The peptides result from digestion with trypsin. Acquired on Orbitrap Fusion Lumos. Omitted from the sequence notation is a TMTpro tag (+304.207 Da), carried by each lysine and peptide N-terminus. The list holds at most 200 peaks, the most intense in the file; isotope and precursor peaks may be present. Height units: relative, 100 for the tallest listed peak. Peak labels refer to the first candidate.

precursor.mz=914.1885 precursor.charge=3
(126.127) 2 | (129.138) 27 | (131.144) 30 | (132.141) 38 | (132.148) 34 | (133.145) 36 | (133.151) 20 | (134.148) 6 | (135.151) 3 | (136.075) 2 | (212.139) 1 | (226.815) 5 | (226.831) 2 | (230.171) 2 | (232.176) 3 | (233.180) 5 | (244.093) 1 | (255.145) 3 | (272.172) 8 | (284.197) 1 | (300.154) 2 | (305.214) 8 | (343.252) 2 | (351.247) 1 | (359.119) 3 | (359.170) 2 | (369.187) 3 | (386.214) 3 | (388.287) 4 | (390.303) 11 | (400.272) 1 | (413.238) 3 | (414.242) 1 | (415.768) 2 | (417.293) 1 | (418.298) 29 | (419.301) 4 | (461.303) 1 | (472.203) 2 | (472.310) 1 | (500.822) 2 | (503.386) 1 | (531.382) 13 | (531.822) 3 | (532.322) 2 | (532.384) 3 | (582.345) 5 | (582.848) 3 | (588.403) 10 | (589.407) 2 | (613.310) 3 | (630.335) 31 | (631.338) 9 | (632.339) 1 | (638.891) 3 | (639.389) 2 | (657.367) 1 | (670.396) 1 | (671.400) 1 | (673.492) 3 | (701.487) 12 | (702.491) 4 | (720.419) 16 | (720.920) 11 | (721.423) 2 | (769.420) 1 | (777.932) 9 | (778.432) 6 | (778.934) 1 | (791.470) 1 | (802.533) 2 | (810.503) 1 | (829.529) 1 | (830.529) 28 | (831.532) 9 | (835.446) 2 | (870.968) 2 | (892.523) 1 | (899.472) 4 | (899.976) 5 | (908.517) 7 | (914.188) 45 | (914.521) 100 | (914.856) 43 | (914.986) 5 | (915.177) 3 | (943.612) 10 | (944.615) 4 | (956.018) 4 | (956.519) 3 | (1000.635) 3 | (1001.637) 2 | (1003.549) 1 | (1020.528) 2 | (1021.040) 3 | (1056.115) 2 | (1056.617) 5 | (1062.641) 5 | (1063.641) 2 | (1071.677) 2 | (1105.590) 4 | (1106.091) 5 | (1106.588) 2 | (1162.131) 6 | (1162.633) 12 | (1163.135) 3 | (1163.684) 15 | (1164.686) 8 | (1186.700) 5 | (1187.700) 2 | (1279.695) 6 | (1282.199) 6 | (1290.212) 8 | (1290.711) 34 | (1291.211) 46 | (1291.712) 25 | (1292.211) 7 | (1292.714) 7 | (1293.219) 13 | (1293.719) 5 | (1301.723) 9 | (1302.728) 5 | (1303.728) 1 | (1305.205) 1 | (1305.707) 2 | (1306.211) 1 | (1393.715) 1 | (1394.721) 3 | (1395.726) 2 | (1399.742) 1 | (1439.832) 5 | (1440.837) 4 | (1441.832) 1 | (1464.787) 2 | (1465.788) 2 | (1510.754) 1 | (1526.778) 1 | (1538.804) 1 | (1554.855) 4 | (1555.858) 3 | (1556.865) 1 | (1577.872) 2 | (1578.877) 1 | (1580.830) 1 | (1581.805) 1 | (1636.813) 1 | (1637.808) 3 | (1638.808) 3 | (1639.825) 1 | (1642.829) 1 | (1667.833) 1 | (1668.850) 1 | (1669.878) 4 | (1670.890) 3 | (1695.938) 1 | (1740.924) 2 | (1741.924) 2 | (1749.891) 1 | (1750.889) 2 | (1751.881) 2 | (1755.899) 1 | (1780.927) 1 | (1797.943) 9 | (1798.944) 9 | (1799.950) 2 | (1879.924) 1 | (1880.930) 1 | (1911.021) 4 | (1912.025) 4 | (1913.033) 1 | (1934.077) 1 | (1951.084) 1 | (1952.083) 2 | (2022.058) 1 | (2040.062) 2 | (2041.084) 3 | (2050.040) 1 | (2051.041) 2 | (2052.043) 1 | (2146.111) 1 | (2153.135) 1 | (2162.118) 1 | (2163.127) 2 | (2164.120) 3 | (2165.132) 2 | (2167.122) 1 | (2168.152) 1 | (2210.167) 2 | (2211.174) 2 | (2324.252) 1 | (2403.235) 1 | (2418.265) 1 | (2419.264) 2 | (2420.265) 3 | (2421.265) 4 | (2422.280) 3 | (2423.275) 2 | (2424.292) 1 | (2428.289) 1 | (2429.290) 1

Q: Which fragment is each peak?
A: y2 272.17, y3 386.21, y5 630.34, y6 1062.64, y6++ 531.82, y7 1163.68, y7++ 582.35, y8++ 638.89, y9 1439.83, y9++ 720.42, y10 1554.86, y10++ 777.93, y11 1669.88, y11++ 835.45, y12 1740.92, y12++ 870.97, y13 1797.94, y13++ 899.47, y14 1911.02, y14++ 956.02, y15 2040.06, y16 2153.14, y17 2210.17, y17++ 1105.59, y18++ 1162.13, b1 418.30, b2 531.38, b3 588.40, b4 701.49, b5 830.53, b6 943.61, b7 1000.64, b8 1071.68, b9 1186.70, b10 1301.72, b11 1464.79, b12 1577.87, b14++ 1056.12, y2-NH3 255.15, y3-NH3 369.19, y5-NH3 613.31, y10-NH3++ 769.42, y13-NH3 1780.93, y15-H2O 2022.06, a1 390.30, a2 503.39, a4 673.49, a5 802.53, parent-NH3+++ 908.52, parent+++ 914.19, int GAD 244.09, int LGL 284.20, int GLE 300.15, int GADD 359.12, int PFN 359.17, int LGLE 413.24, int KPFN 791.47, int YITK 810.50, Imm-Y 136.08, intact tag 305.21, reporter 126.13, reporter 129.14, reporter 131.14, reporter 132.14, reporter 132.15, reporter 133.15, reporter 133.15, reporter 134.15, reporter 135.15, int LGLE isotope 414.24, b1 isotope 419.30, y6++ isotope 532.32, b2 isotope 532.38, y7++ isotope 582.85, b3 isotope 589.41, y5 isotope 631.34, y5 2nd isotope 632.34, y8++ isotope 639.39, b4 isotope 702.49, y9++ isotope 720.92, y9++ 2nd isotope 721.42, y10++ isotope 778.43, y10++ 2nd isotope 778.93, b5 isotope 831.53, y13++ isotope 899.98, parent+++ isotope 914.52, parent+++ 2nd isotope 914.86, b6 isotope 944.62, y14++ isotope 956.52, b7 isotope 1001.64, b14++ isotope 1056.62, y6 isotope 1063.64, y17++ isotope 1106.09, y17++ 2nd isotope 1106.59, y18++ isotope 1162.63, y18++ 2nd isotope 1163.14, y7 isotope 1164.69, b9 isotope 1187.70, b10 isotope 1302.73, b10 2nd isotope 1303.73, y9 isotope 1440.84, y9 2nd isotope 1441.83, b11 isotope 1465.79, y10 isotope 1555.86, y10 2nd isotope 1556.87, b12 isotope 1578.88, y11 isotope 1670.89, y12 isotope 1741.92, y13 isotope 1798.94, y13 2nd isotope 1799.95, y14 isotope 1912.03, y14 2nd isotope 1913.03, y17 isotope 2211.17

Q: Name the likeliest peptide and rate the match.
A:
1. ILGLEIGADDYITKPFNPR - confident, 99%

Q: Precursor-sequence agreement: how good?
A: Compared with the calculated m/z (914.1892), the error amounts to -0.7 ppm.

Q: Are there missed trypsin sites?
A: No.

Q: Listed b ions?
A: b1, b2, b3, b4, b5, b6, b7, b8, b9, b10, b11, b12 and b14.